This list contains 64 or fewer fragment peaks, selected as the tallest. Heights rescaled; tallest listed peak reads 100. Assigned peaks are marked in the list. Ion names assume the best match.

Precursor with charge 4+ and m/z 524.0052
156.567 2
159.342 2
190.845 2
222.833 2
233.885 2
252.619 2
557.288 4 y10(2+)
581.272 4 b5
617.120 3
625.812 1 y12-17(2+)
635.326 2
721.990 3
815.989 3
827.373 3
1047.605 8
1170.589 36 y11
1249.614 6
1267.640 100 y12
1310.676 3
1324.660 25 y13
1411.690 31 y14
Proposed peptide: SSRSYTSGPGSRISSSSFSR
P(correct): 90%
Chemical formula: C85H137N29O33
Calculated mass: 2091.9934 Da
Error: -0.8 ppm
Intensity explained: 83%
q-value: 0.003

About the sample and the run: The sample was sourced from Homo sapiens. Experimental condition: material: ovarian tumor tissue; clinical group: high-grade serous ovarian carcinoma; extract: MHC class I immunoprecipitated peptides (W6/32). No protease was added before measurement. Instrument of acquisition: Q Exactive HF.